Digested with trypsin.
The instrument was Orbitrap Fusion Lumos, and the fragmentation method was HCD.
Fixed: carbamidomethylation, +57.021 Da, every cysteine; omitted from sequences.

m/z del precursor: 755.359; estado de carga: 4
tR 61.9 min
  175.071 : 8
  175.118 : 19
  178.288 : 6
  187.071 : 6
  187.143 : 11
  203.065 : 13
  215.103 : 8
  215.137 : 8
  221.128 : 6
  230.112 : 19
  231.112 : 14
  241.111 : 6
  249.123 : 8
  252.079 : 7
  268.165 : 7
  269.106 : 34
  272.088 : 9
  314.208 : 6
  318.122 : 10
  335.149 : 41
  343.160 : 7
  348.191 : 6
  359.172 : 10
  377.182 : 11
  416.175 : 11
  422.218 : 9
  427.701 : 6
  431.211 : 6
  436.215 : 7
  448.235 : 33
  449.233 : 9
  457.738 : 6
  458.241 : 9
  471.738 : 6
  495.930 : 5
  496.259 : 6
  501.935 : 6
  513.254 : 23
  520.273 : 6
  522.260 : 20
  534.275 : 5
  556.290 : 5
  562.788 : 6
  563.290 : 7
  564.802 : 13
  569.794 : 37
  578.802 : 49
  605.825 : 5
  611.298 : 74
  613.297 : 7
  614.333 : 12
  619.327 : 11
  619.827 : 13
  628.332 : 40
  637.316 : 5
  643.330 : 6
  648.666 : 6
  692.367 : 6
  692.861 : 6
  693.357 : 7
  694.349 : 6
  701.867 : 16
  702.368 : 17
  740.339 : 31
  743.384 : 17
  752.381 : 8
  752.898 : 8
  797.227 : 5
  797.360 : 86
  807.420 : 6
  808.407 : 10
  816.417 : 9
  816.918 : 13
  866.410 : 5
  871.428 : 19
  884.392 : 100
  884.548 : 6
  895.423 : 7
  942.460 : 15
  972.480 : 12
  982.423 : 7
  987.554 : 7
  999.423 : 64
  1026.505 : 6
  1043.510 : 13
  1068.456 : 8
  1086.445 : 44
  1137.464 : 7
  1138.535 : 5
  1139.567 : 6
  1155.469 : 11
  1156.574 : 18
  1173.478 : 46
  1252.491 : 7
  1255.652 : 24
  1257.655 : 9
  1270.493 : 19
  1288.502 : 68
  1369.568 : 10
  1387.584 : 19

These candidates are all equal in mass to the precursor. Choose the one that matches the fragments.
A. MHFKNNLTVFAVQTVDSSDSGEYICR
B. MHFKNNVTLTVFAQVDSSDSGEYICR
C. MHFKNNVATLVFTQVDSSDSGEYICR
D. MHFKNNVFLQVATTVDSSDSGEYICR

Final answer: C, MHFKNNVATLVFTQVDSSDSGEYICR. A count of matched b and y ions gives 17 for A, 22 for B, 29 for C and 18 for D.

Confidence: 99%
Annotation: 884.392 y7, 797.360 y6, 611.298 y4, 1288.502 y11, 999.423 y8, 578.802 b10++, 1173.478 y10, 1086.445 y9, 335.149 y2, 628.332 b11++, 569.794 b10-H2O++, 269.106 b2, 448.235 y3, 740.339 y5, 1255.652 b11, 513.254 b9-H2O++, 522.260 b9++, 871.428 b7, 230.112 int TQ, 1270.493 y11-H2O, 175.118 y1, 1387.584 y12, 1156.574 b10, 743.384 b13-H2O++, 702.368 b12++ isotope, 701.867 b12++, 942.460 b8, 231.112 int FT-H2O, 619.827 b11-NH3++, 816.918 b14++ isotope, 203.065 int DS, 1043.510 b9, 1155.469 y10-H2O, 619.327 b11-H2O++, 377.182 int FTQ, 187.143 int TL-CO, 416.175 b3, 1369.568 y12-H2O, 359.172 int FTQ-H2O, 318.122 y2-NH3, 816.417 b14++, 215.103 int VD, 752.381 b13++, 215.137 int TL, 1068.456 y9-H2O, 249.123 int FT, 175.071 int SS, 895.423 b24+++, 436.215 b7++, 693.357 b12-NH3++, 343.160 int QVD, 807.420 b14-H2O++, 1139.567 b10-NH3, 471.738 b8++, 314.208 int TLV, 187.071 int GE, 427.701 b7-NH3++, 348.191 int VFT, 692.861 b12-H2O++, 221.128 int FT-CO, 431.211 y3-NH3, 241.111 a2, 501.935 b13+++